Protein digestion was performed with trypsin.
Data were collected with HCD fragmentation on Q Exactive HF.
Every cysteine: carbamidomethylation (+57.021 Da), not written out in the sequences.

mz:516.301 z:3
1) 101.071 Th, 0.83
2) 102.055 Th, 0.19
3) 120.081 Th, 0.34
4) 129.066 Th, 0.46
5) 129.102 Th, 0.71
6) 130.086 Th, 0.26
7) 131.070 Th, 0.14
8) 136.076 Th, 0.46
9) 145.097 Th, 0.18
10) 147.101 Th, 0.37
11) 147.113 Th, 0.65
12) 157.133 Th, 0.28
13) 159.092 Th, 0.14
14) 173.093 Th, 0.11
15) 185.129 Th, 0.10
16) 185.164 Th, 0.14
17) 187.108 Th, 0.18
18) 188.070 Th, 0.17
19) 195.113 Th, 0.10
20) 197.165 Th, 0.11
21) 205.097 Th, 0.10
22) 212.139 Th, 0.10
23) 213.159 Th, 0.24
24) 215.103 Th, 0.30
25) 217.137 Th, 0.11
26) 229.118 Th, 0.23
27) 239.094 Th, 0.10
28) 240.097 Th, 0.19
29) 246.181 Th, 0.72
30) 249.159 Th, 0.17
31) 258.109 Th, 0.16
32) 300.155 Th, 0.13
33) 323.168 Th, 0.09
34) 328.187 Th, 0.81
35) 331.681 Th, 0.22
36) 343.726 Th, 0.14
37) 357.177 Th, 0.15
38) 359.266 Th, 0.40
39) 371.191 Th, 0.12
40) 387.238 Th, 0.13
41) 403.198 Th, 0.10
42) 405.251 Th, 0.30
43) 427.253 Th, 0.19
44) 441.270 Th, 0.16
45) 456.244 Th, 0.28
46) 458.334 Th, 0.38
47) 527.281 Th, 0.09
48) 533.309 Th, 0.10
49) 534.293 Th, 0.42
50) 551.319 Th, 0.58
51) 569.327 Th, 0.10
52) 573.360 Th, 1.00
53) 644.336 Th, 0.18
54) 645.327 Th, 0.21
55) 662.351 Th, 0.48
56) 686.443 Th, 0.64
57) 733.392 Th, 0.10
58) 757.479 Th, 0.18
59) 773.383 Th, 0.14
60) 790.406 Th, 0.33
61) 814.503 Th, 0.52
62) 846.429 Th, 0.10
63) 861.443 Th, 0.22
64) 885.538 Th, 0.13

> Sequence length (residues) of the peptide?
14 amino acid residues.

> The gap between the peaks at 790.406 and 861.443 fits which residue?
A residue mass of 71.037, that of alanine (A), matches the observed gap of 71.037.

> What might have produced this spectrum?
KYLEQAGAIDVLVK
Match probability: 99%

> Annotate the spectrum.
101.071 (imm. Q), 102.055 (imm. E), 129.066 (internal-AG), 129.102 (y1-H2O+), 130.086 (y1-NH3+), 136.076 (imm. Y), 147.113 (y1+), 157.133 (internal-AI-CO), 185.129 (internal-AI), 185.164 (internal-VL-CO), 187.108 (internal-DV-CO), 213.159 (internal-VL), 215.103 (internal-DV), 229.118 (internal-ID), 240.097 (internal-EQ-H2O), 246.181 (y2+), 258.109 (internal-EQ), 300.155 (internal-AID), 323.168 (b5-NH3++), 328.187 (internal-IDV), 331.681 (b5++), 343.726 (y6++), 357.177 (internal-GAID), 359.266 (y3+), 371.191 (internal-LEQ), 387.238 (b3-H2O+), 405.251 (b3+), 427.253 (internal-DVLV), 441.270 (internal-IDVL), 458.334 (y4+), 534.293 (b4+), 573.360 (y5+), 644.336 (b5-H2O+), 645.327 (b5-NH3+), 662.351 (b5+), 686.443 (y6+), 733.392 (b6+), 757.479 (y7+), 773.383 (b7-NH3+), 790.406 (b7+), 814.503 (y8+), 861.443 (b8+), 885.538 (y9+)

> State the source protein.
Flagellar associated protein 174 (CHLRE_02g105950v5, A8I439), residues 11 to 24.

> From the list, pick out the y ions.
y1, y2, y3, y4, y5, y6, y7, y8 and y9.

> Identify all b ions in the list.
b3, b4, b5, b6, b7 and b8.